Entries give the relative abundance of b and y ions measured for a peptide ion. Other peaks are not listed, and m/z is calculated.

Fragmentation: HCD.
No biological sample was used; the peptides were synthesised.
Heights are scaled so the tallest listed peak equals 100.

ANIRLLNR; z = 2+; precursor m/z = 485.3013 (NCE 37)
175.119 100 y1
186.087 72 b2
228.140 9 b4^2+
289.162 21 y2
299.171 9 b3
336.219 6 y5^2+
392.761 13 y6^2+
402.246 35 y3
449.783 5 y7^2+
455.272 35 b4
515.330 82 y4
568.357 19 b5
681.441 28 b6
795.484 42 b7

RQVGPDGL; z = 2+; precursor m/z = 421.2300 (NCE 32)
132.102 47 y1
189.123 41 y2
285.167 35 b2
384.235 51 b3
401.203 10 y4
441.257 100 b4
458.225 9 y5
538.310 3 b5
653.337 96 b6
710.358 69 b7

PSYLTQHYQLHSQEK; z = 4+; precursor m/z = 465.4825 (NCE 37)
147.113 31 y1
185.092 44 b2
276.155 31 y2
314.656 9 y5^2+
348.155 41 b3
404.214 16 y3
414.206 9 b7^2+
461.239 19 b4
491.246 100 y4
495.738 6 b8^2+
516.759 9 y8^2+
559.767 6 b9^2+
585.289 59 y9^2+
628.305 69 y5
699.842 25 y11^2+
741.389 38 y6
756.384 19 y12^2+
869.448 25 y7
1032.511 50 y8
1169.570 25 y9

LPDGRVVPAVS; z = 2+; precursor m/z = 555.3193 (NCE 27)
106.050 8 y1
205.118 32 y2
211.144 5 b2
326.171 1 b3
369.219 7 b7^2+
373.208 52 y4
417.745 12 b8^2+
453.264 79 b9^2+
472.277 2 y5
498.777 36 y10^2+
502.798 56 b10^2+
539.294 1 b5
638.362 3 b6
737.430 74 b7
784.468 3 y8
899.495 14 y9
905.520 100 b9
996.547 11 y10
1004.589 10 b10

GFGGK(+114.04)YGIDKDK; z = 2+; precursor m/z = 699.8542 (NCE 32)
147.113 24 y1
205.097 18 b2
262.140 34 y2
319.140 7 b4
390.235 28 y3
505.262 39 y4
540.788 28 y8^2+
561.278 27 b5
569.299 44 y9^2+
597.809 85 y10^2+
618.346 9 y5
671.344 41 y11^2+
675.367 75 y6
724.341 11 b6
838.430 100 y7
894.447 14 b8
1009.474 13 b9
1080.568 15 y8
1137.569 18 b10
1194.611 52 y10
1252.596 14 b11

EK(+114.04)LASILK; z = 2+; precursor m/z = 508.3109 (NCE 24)
147.113 100 y1
260.197 76 y2
372.188 29 b2
373.281 9 y3
443.790 16 y7^2+
460.313 30 y4
485.272 22 b3
531.350 44 y5
644.434 98 y6
756.425 16 b6
869.509 27 b7

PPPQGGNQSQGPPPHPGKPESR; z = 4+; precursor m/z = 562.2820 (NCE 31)
175.119 2 y1
195.113 5 b2
262.151 12 y2
385.711 10 y7^2+
400.216 9 y11^3+
419.223 3 y12^3+
420.224 16 b4
454.241 6 y8^2+
477.246 4 b5
488.246 8 y4
502.767 9 y9^2+
534.267 7 b6
551.294 40 y10^2+
599.820 48 y11^2+
619.311 2 b19^3+
628.331 100 y12^2+
648.310 13 b7
692.360 18 y13^2+
735.876 21 y14^2+
770.416 24 y7
776.369 13 b8
863.401 6 b9
907.474 2 y8
991.459 1 b10
1004.527 10 y9
1101.580 8 y10

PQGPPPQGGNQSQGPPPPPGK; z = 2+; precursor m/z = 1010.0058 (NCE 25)
283.140 2 b3
301.187 2 y3
380.193 1 b4
398.240 9 y4
477.246 4 b5
495.293 12 y5
592.345 11 y6
689.398 13 y7
702.357 9 b7
746.420 11 y8
759.378 5 b8
820.413 9 y17^2+
868.939 58 y18^2+
874.478 1 y9
897.450 100 y19^2+
930.443 3 b10
961.510 11 y10
1058.501 4 b11
1089.569 2 y11
1145.533 1 b12
1203.612 2 y12
1260.633 3 y13
1273.592 7 b13
1317.655 10 y14
1330.613 9 b14
1427.666 5 b15
1524.719 5 b16
1542.766 5 y16
1621.772 4 b17
1639.819 6 y17

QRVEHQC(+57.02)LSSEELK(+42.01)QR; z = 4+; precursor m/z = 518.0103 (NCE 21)
152.092 1 y2^2+
175.119 7 y1
237.145 12 y3^2+
293.687 21 y4^2+
303.178 44 y2
358.208 6 y5^2+
380.186 2 b9^3+
422.730 1 y6^2+
452.210 3 b11^3+
466.246 1 y7^2+
469.717 4 b7^2+
473.283 78 y3
495.225 8 b12^3+
509.762 4 y8^2+
513.278 1 b4
526.259 9 b8^2+
532.919 3 b13^3+
569.775 24 b9^2+
586.367 39 y4
589.621 7 b14^3+
613.291 21 b10^2+
650.337 2 b5
677.812 58 b11^2+
715.410 15 y5
742.333 100 b12^2+
798.875 19 b13^2+
844.452 1 y6
883.928 2 b14^2+

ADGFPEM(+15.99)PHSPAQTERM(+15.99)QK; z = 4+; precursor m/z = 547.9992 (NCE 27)
187.071 6 b2
244.093 6 b3
391.161 2 b4
524.913 3 y13^3+
552.777 2 y9^2+
567.928 3 y14^3+
596.293 2 y10^2+
600.279 100 y15^3+
649.301 6 y16^3+
664.822 2 y11^2+
668.309 6 y17^3+
706.651 3 y18^3+
713.349 14 y12^2+
786.867 3 y13^2+
851.388 2 y14^2+
899.914 9 y15^2+

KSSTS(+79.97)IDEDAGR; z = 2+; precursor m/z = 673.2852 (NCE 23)
175.119 6 y1
216.134 30 b2
232.140 8 y2
303.178 100 y3
404.214 10 b4
418.204 16 y4
547.247 50 y5
571.212 8 b5
609.238 11 y11^2+
662.274 46 y6
684.296 15 b6
775.358 28 y7
799.323 26 b7
928.366 10 b8
942.356 7 y8
1043.393 64 b9
1114.430 6 b10
1130.436 22 y10
1217.468 41 y11

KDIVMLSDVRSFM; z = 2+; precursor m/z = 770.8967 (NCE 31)
150.058 6 y1
244.129 38 b2
357.213 36 b3
456.282 38 b4
540.260 6 y4
587.322 23 b5
622.837 4 b11^2+
639.328 74 y5
649.336 9 y11^2+
696.371 11 b12^2+
700.406 21 b6
754.355 15 y6
787.438 4 b7
841.387 62 y7
902.465 15 b8
954.471 72 y8
1085.512 100 y9
1184.580 49 y10
1297.664 21 y11
1412.691 30 y12